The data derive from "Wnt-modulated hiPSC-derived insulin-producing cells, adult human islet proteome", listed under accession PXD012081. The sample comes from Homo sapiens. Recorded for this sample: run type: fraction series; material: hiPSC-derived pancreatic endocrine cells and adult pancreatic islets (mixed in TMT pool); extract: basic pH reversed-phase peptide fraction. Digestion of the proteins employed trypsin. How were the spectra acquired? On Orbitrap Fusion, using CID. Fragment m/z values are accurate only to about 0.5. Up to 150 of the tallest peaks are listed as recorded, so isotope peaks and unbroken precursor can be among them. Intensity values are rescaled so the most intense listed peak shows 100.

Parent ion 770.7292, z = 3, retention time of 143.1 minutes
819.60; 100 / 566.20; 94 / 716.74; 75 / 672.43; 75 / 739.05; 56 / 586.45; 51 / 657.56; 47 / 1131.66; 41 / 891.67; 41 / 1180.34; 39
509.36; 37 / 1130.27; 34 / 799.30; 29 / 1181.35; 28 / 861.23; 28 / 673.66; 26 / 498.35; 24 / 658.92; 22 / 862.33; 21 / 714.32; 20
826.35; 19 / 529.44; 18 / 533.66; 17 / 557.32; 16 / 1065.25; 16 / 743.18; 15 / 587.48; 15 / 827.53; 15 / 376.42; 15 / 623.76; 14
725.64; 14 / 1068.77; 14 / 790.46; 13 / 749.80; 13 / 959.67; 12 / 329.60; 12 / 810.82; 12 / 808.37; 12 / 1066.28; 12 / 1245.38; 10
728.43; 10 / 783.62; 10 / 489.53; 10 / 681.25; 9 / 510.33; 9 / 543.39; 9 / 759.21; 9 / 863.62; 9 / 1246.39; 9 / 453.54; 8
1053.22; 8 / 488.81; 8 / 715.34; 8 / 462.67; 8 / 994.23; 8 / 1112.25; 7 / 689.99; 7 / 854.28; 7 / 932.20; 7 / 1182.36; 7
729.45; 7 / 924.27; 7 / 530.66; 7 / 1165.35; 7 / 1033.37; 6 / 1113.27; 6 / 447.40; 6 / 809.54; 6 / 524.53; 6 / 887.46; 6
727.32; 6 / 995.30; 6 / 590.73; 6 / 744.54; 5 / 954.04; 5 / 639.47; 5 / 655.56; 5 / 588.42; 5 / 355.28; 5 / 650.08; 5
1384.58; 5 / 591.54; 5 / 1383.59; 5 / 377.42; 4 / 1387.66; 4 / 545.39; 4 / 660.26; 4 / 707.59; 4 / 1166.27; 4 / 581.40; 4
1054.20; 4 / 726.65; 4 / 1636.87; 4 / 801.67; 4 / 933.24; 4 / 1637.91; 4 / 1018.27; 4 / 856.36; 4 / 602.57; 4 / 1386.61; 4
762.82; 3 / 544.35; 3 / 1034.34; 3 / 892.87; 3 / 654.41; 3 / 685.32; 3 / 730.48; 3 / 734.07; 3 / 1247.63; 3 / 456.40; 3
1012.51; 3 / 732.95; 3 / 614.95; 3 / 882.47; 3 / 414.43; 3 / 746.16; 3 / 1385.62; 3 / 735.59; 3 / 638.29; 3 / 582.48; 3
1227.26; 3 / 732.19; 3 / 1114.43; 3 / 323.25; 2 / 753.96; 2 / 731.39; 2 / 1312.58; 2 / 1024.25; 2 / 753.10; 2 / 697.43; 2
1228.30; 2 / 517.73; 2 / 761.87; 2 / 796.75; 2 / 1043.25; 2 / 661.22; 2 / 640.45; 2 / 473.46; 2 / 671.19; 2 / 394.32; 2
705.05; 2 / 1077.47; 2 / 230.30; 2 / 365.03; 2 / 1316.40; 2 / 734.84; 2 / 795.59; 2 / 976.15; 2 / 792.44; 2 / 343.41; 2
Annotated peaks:
m/z 529.44: y4
m/z 586.45: y5
m/z 714.32: y6
m/z 861.23: y7
m/z 1033.37: y9
m/z 1130.27: y10
m/z 566.20: y10^2+
m/z 1245.38: y11
m/z 623.76: y11^2+
m/z 658.92: y12^2+
m/z 1387.66: y13
m/z 743.18: y14^2+
m/z 819.60: y16^2+
m/z 543.39: b3
m/z 672.43: b4
m/z 826.35: b6
m/z 1180.34: b10
m/z 725.64: b13^2+
m/z 799.30: b14^2+
m/z 891.67: b16^2+
m/z 1068.77: b19^2+
m/z 810.82: y16-H2O^2+
m/z 808.37: b6-H2O
m/z 544.35: b3 13C
m/z 587.48: y5 13C
m/z 715.34: y6 13C
m/z 809.54: b6-H2O 13C
m/z 1034.34: y9 13C
m/z 1181.35: b10 13C
m/z 1246.39: y11 13C
Proposed sequence: [+229.1629]-ALEEPGPAADPTAFQGPWAR
Match probability: 99%
Molecular formula: C102[13C]4H157N26[15N]O31
Error: +0.6 ppm
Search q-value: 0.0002
Protein: Dynein axonemal assembly factor 5 (DNAAF5, Q86Y56)
Protein positions: 56-75
Species: Homo sapiens
Measured neutral mass: 2309.166 Da
Order not fixed by the main ion series: A1-E3, P5-G6, T12-A13, P17-A19